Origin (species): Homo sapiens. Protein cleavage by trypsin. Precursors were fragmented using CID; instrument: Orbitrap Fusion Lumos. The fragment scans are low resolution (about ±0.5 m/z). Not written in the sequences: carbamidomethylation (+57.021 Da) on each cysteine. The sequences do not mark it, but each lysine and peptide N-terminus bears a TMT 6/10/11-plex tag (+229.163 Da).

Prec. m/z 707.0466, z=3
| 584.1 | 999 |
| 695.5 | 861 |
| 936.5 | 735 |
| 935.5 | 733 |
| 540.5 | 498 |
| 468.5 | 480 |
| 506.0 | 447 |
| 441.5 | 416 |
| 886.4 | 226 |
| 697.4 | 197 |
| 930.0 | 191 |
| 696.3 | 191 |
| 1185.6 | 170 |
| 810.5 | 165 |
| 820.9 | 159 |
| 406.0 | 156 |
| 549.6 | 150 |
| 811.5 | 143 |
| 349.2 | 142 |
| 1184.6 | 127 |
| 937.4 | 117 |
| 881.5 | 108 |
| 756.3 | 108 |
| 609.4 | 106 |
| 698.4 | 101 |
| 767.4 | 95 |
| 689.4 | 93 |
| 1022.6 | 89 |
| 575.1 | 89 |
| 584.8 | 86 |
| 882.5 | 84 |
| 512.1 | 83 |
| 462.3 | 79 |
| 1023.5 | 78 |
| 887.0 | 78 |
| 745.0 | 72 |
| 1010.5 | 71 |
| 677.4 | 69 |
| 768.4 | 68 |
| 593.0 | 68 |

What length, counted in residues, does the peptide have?
The peptide is 18 residues long.

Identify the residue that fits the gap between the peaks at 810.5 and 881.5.
The observed gap, 71.0, agrees with the residue mass of alanine (A), 71.0.

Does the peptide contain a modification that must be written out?
No modification to report.

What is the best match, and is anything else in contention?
{"PQLELAESSPAASFLSSR": "99%"}

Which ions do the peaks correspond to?
349.2 -> y3; 406.0 -> b5++; 441.5 -> b6++; 462.3 -> y4; 468.5 -> y9++; 506.0 -> b7++; 512.1 -> y10++; 584.1 -> b9-H2O++; 593.0 -> b9++; 609.4 -> y5; 677.4 -> b11++; 696.3 -> y6; 697.4 -> b4; 698.4 -> b4 M+1; 756.3 -> b13++; 767.4 -> y7; 810.5 -> b5; 881.5 -> b6; 886.4 -> b15++; 935.5 -> y9; 1010.5 -> b7; 1022.6 -> y10; 1184.6 -> b9

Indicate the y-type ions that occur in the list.
y3, y4, y5, y6, y7, y9 and y10.

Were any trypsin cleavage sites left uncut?
Zero.

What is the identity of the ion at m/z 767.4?
That peak, m/z 767.4, is y7: the last 7 residues (ASFLSSR), charge 1+.